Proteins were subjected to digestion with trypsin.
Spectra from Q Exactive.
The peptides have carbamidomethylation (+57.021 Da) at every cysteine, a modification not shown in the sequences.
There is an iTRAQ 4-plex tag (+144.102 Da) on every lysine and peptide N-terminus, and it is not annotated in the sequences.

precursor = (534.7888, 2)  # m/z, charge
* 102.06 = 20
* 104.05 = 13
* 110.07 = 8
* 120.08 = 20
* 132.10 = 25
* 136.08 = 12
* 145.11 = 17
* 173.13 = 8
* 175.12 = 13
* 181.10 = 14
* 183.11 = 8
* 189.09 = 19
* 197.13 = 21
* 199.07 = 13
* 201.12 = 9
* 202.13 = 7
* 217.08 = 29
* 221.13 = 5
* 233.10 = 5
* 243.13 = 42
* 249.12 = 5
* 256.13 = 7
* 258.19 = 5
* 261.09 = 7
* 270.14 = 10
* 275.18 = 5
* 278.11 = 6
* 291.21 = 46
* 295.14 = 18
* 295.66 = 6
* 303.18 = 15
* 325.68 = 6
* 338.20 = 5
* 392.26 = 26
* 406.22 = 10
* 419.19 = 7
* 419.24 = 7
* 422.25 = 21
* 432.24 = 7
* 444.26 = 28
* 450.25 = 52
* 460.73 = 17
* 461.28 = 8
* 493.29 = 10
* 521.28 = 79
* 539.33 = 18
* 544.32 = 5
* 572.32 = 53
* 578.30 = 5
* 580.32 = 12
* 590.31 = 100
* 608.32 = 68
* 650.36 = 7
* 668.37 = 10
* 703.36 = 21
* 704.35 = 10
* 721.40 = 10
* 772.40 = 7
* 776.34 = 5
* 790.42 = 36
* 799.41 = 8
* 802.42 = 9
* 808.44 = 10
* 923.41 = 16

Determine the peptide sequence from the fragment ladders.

The precursor, m/z 534.7888 with charge state 2+, has neutral mass 1067.563 Da.

b series, N-terminal residue first, counted from a proton (1.007):
b1 202.13: +201.12 = G with the terminal +144.10
b2 303.18: +101.05 = T
b3 450.25: +147.07 = F
b4 521.28: +71.03 = A
b5 608.32: +87.04 = S
b6 721.40: +113.08 = L/I
b7 808.44: +87.04 = S
Gap from the last b ion to MH+ - H2O: 242.12 = a gap that could be E + L/I, or N + Q

So far the sequence reads GTFASLS(242.12 Da), with masses in place of the unread parts. Read L as L or I.

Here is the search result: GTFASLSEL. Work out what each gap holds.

EL accounts for the 242.12 gap (calc. 242.127).
Whole peptide: calculated 1067.562 Da, measured 1067.563.

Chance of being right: 0.99
Marked peaks: 102.06 (imm E) | 120.08 (imm F) | 132.10 (y1) | 145.11 (cleaved tag) | 173.13 (int(SL-CO)) | 183.11 (int(SL-H2O)) | 189.09 (int(SE-CO)) | 199.07 (int(SE-H2O)) | 201.12 (int(SL)) | 202.13 (b1) | 217.08 (int(SE)) | 221.13 (int(TF-CO)) | 243.13 (y2-H2O) | 249.12 (int(TF)) | 275.18 (a2) | 303.18 (b2) | 422.25 (a3) | 432.24 (b3-H2O) | 450.25 (b3) | 493.29 (a4) | 521.28 (b4) | 580.32 (a5) | 590.31 (b5-H2O) | 608.32 (b5) | 721.40 (b6) | 790.42 (b7-H2O) | 808.44 (b7)